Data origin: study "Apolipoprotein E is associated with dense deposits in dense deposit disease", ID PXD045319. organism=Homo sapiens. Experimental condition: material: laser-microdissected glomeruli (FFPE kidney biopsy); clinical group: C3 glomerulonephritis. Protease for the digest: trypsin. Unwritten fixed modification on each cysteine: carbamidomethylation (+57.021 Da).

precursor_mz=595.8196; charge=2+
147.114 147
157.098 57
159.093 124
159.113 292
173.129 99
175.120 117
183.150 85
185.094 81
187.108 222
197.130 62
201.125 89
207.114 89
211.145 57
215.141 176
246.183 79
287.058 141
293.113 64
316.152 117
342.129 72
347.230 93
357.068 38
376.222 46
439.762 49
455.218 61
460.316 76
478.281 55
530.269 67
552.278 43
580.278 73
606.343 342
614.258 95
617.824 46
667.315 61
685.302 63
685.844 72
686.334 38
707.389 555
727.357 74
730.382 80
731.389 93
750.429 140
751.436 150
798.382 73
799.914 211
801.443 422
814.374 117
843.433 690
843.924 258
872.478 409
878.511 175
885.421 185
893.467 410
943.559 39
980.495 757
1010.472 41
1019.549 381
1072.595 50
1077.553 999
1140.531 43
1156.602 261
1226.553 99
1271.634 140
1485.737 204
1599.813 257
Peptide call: IPSWTGAGFVR
Reliability: 99%
Could also be: nothing close
Elemental formula: C56H83N15O14
Share of listed intensity explained: 33%
Protein: Laminin subunit beta-1 (LAMB1, P07942)
Protein positions: 580-590
Stretches of unproven order: G6-A7, G8-V10
Identified fragments:
| m/z | ion |
|---|---|
| 175.120 | y1 +R |
| 478.281 | y4 +GFV |
| 606.343 | y6 +GA |
| 707.389 | y7 +T |
| 893.467 | y8 +W |
| 980.495 | y9 +S |
| 1077.553 | y10 +P |
| 211.145 | b2 +IP |
| 530.269 | y10-H2O++ |
| 183.150 | a2 |
| 159.093 | W immonium |